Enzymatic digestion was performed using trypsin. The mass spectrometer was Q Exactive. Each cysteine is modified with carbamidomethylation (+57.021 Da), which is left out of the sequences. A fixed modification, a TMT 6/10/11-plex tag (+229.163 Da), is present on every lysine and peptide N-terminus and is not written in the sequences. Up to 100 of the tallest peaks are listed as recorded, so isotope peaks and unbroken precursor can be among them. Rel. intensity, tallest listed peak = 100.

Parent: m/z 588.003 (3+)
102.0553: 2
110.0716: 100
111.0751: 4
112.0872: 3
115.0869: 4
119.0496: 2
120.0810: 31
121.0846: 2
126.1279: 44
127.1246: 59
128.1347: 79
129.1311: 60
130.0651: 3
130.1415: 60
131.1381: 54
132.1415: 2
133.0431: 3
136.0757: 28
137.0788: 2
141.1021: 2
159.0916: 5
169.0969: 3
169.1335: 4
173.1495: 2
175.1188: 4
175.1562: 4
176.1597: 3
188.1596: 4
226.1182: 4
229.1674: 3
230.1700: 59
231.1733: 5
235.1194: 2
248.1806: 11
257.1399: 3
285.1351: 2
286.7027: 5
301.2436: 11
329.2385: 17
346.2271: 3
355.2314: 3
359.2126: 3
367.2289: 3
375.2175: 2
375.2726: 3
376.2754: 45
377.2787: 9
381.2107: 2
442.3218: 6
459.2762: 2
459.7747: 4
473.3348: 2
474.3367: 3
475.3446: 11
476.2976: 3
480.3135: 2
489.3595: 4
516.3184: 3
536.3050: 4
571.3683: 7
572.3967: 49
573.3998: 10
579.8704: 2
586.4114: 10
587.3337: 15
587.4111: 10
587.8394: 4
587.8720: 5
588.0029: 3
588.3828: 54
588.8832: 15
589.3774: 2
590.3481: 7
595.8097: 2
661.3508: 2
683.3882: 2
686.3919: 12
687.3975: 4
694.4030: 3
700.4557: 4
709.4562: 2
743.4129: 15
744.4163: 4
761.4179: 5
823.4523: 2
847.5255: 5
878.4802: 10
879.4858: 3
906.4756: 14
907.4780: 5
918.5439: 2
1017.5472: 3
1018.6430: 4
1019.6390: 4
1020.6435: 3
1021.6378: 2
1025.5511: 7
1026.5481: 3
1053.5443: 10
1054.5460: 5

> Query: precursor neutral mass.
The value is 1760.987 Da, the product of (m/z − 1.00728) and 3.

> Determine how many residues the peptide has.
A total of 11 residues.

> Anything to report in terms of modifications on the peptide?
Yes, as follows: deamidation on N4.

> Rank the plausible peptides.
VIEN[+0.9840]GYFHPVK (99%)

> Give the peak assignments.
- 110.0716: H immonium
- 128.1347: reporter ion
- 130.1415: reporter ion
- 129.1311: reporter ion
- 127.1246: reporter ion
- 230.1700: whole tag
- 131.1381: reporter ion
- 572.3967: y3
- 376.2754: y1
- 126.1279: reporter ion
- 120.0810: F immonium
- 136.0757: Y immonium
- 329.2385: b1
- 743.4129: b5
- 906.4756: b6
- 686.3919: b4
- 301.2436: a1
- 475.3446: y2
- 1053.5443: b7
- 573.3998: y3 isotope
- 878.4802: a6
- 377.2787: y1 isotope
- 571.3683: b3
- 1025.5511: a7
- 442.3218: b2
- 231.1733: whole tag isotope
- 907.4780: b6 isotope
- 286.7027: y3++
- 1054.5460: b7 isotope
- 687.3975: b4 isotope
- 744.4163: b5 isotope
- 111.0751: H immonium isotope
- 1026.5481: a7 isotope
- 588.0029: prec+++
- 879.4858: a6 isotope
- 355.2314: y4++
- 257.1399: internal-FH-CO
- 121.0846: F immonium isotope
- 132.1415: reporter ion isotope
- 137.0788: Y immonium isotope
- 235.1194: internal-HP
- 102.0553: E immonium
- 285.1351: internal-FH
- 709.4562: y4
- 595.8097: b8++